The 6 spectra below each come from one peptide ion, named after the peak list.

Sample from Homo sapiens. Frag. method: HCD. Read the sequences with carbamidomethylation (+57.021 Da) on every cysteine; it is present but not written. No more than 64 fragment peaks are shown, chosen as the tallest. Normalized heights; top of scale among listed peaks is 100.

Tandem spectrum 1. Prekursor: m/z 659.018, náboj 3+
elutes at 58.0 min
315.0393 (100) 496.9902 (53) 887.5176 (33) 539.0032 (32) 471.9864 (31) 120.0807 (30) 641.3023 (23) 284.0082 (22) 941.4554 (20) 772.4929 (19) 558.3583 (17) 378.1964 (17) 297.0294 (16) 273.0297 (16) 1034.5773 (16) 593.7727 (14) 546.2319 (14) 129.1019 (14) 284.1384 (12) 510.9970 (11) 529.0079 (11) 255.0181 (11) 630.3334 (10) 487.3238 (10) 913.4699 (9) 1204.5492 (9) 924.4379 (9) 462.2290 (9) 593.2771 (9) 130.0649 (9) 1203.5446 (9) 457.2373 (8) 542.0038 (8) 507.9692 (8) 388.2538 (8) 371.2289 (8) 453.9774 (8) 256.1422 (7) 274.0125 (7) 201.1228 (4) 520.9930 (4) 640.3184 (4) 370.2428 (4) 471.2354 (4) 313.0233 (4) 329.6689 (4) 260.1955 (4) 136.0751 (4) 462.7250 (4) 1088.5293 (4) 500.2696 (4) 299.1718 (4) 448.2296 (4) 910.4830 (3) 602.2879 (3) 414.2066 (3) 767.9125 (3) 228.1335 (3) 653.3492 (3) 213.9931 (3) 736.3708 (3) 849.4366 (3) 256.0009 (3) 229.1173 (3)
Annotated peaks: 260.1955 = y2 | 388.2538 = y3 | 487.3238 = y4 | 558.3583 = y5 | 772.4929 = y7 | 887.5176 = y8 | 1034.5773 = y9 | 414.2066 = b3 | 329.6689 = b5^2 | 378.1964 = b6^2 | 941.4554 = b7 | 471.2354 = b7^2 | 1088.5293 = b8 | 1203.5446 = b9 | 602.2879 = b9^2 | 129.1019 = y1-H2O | 370.2428 = y3-H2O | 371.2289 = y3-NH3 | 640.3184 = b5-H2O | 641.3023 = b5-NH3 | 924.4379 = b7-NH3 | 462.2290 = b7-H2O^2 | 462.7250 = b7-NH3^2 | 593.2771 = b9-H2O^2 | 593.7727 = b9-NH3^2 | 849.4366 = b14-H2O^2 | 913.4699 = a7 | 653.3492 = parent-NH3^3 | 299.1718 = internal AVQ | 546.2319 = internal PWFD | 120.0807 = Imm-F | 1204.5492 = b9+i
Candidate peptides: {"QERPFPWFDLTAVQLK": 0.99}
Molecular formula: C94H139N23O24 | Share of listed intensity explained: 44% | Cleavages seen: 10 of 15

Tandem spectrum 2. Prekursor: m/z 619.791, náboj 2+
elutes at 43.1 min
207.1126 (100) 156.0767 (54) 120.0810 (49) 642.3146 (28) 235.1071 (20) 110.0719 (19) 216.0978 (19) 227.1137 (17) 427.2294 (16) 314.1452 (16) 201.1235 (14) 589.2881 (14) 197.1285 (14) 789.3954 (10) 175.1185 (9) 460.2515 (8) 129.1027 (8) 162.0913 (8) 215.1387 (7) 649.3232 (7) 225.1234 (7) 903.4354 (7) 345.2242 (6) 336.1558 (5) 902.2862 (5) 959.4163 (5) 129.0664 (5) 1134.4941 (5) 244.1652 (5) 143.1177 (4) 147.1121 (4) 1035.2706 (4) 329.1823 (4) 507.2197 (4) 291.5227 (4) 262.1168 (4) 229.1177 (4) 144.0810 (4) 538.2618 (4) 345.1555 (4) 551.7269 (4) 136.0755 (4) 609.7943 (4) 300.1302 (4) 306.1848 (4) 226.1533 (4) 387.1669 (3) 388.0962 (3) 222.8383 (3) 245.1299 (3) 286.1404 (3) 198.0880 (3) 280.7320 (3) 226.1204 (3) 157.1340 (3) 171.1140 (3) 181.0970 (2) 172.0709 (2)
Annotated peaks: 156.0767 = y1 | 227.1137 = y2 | 314.1452 = y3 | 427.2294 = y4 | 642.3146 = y6 | 789.3954 = y7 | 903.4354 = y8 | 235.1071 = b2 | 336.1558 = b3 | 538.2618 = y5-NH3 | 207.1126 = a2 | 198.0880 = internal TN-H2O | 201.1235 = internal LS | 216.0978 = internal TN | 262.1168 = internal NF | 329.1823 = internal SQL | 110.0719 = Imm-H | 120.0810 = Imm-F
Candidate peptides: {"SFTNFSQLSAH": 0.99}
Molecular formula: C55H79N15O18 | Share of listed intensity explained: 66% | Cleavages seen: 8 of 10

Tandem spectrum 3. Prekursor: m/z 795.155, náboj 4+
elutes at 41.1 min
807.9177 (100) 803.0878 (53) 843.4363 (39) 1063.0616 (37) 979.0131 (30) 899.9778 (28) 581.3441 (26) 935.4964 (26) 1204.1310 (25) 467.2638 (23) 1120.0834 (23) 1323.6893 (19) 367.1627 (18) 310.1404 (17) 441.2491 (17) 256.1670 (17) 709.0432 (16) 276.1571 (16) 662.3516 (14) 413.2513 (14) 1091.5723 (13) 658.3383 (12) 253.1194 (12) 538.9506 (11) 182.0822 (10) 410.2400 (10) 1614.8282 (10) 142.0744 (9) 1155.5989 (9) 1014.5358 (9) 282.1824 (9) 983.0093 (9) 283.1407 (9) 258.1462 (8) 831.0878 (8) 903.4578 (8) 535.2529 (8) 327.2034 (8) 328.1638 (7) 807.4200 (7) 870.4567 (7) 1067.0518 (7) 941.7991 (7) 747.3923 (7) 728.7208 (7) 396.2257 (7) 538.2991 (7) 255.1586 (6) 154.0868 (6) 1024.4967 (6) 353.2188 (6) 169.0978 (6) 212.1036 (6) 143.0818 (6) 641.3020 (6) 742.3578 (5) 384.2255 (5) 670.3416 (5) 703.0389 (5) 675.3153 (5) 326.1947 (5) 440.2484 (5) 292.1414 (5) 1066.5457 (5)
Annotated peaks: 276.1571 = y2 | 870.4567 = y8 | 1155.5989 = y10 | 1323.6893 = y12 | 662.3516 = y12^2 | 1614.8282 = y15 | 807.9177 = y15^2 | 538.9506 = y15^3 | 843.4363 = y16^2 | 899.9778 = y17^2 | 935.4964 = y18^2 | 979.0131 = y19^2 | 1014.5358 = y20^2 | 1063.0616 = y21^2 | 709.0432 = y21^3 | 1091.5723 = y22^2 | 1120.0834 = y23^2 | 1204.1310 = y25^2 | 803.0878 = y25^3 | 258.1462 = y2-H2O | 658.3383 = y6-H2O | 169.0978 = internal PA | 212.1036 = internal GGP | 256.1670 = internal ALA | 282.1824 = internal LAP | 283.1407 = internal AGGP | 292.1414 = internal PGH | 353.2188 = internal ALAP
Candidate peptides: {"[+43.0058]-ALAGGPCTPAGGPASALAPGHPAERPPLATDEK": 0.90}
Molecular formula: C136H217N41O45S | Share of listed intensity explained: 63% | Cleavages seen: 14 of 32

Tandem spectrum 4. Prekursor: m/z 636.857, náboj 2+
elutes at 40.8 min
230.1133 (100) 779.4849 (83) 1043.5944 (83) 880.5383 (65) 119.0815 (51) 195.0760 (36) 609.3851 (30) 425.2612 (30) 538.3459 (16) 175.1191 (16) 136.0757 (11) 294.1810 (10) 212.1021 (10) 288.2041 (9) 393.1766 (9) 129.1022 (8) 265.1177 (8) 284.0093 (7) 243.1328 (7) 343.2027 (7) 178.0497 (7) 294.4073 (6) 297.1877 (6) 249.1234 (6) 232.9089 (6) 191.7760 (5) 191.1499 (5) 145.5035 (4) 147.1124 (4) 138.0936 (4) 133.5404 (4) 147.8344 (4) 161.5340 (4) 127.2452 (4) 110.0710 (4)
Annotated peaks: 175.1191 = y1 | 288.2041 = y2 | 425.2612 = y3 | 538.3459 = y4 | 609.3851 = y5 | 779.4849 = y7 | 880.5383 = y8 | 1043.5944 = y9 | 230.1133 = b2 | 393.1766 = b3 | 212.1021 = b2-H2O | 265.1177 = internal YT | 110.0710 = Imm-H | 136.0757 = Imm-Y
Candidate peptides: {"TQYTGLAIHIR": 0.99}
Molecular formula: C57H93N17O16 | Share of listed intensity explained: 71% | Cleavages seen: 8 of 10

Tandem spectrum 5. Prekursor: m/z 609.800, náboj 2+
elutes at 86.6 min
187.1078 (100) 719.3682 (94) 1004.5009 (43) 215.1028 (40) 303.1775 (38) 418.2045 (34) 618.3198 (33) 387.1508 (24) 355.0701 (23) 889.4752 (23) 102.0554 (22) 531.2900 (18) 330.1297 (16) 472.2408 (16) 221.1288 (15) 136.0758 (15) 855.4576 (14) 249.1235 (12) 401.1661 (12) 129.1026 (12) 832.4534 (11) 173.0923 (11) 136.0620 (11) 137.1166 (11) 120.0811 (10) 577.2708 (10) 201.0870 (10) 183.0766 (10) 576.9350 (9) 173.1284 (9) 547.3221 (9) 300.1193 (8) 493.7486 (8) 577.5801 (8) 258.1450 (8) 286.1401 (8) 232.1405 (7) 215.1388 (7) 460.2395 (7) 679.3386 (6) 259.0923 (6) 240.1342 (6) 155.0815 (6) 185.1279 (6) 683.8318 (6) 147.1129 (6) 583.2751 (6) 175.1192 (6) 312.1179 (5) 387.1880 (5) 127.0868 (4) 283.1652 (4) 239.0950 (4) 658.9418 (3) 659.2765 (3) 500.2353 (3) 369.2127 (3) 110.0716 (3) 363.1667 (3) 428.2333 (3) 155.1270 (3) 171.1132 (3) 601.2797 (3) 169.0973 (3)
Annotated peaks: 175.1192 = y1 | 232.1405 = y2 | 303.1775 = y3 | 418.2045 = y4 | 531.2900 = y5 | 618.3198 = y6 | 719.3682 = y7 | 832.4534 = y8 | 889.4752 = y9 | 1004.5009 = y10 | 215.1028 = b2 | 330.1297 = b3 | 387.1508 = b4 | 500.2353 = b5 | 601.2797 = b6 | 493.7486 = y10-H2O^2 | 312.1179 = b3-H2O | 583.2751 = b6-H2O | 187.1078 = a2 | 472.2408 = a5 | 171.1132 = internal GL | 215.1388 = internal LT | 286.1401 = internal DGL | 387.1880 = internal DGLT
Candidate peptides: {"DVDGLTSIN[+0.9840]AGR": 0.99}
Molecular formula: C49H83N15O21 | Share of listed intensity explained: 62% | Cleavages seen: 10 of 11

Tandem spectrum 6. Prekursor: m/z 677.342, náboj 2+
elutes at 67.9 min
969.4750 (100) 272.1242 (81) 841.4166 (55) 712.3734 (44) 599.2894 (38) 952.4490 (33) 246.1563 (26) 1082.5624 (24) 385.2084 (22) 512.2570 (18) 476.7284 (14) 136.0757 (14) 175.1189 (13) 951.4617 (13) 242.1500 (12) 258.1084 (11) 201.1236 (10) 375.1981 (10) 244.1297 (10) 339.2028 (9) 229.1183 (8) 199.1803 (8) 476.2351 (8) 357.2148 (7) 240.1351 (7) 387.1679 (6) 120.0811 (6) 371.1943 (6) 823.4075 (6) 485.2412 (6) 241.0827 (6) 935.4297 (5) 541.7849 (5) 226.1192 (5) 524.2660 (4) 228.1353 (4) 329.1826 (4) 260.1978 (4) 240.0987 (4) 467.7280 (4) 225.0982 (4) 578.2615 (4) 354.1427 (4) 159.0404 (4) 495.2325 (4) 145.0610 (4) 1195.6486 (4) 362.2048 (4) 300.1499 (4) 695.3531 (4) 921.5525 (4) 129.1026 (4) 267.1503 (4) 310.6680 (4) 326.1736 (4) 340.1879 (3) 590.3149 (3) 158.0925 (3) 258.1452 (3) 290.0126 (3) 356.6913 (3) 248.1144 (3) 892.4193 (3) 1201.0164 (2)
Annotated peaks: 175.1189 = y1 | 246.1563 = y2 | 375.1981 = y3 | 512.2570 = y4 | 599.2894 = y5 | 300.1499 = y5^2 | 712.3734 = y6 | 356.6913 = y6^2 | 841.4166 = y7 | 969.4750 = y8 | 485.2412 = y8^2 | 1082.5624 = y9 | 541.7849 = y9^2 | 1195.6486 = y10 | 159.0404 = b1 | 272.1242 = b2 | 385.2084 = b3 | 158.0925 = y1-NH3 | 495.2325 = y4-NH3 | 695.3531 = y6-NH3 | 823.4075 = y7-H2O | 951.4617 = y8-H2O | 952.4490 = y8-NH3 | 476.2351 = y8-H2O^2 | 476.7284 = y8-NH3^2 | 244.1297 = a2 | 357.2148 = a3 | 201.1236 = internal LS | 225.0982 = internal SH | 240.0987 = internal QE-H2O | 242.1500 = internal IQ | 258.1084 = internal QE | 354.1427 = internal SHE | 371.1943 = internal IQE
Candidate peptides: {"[+43.0058]-DLIQELSHEAR": 0.99}
Molecular formula: C56H92N18O21 | Share of listed intensity explained: 81% | Cleavages seen: 10 of 10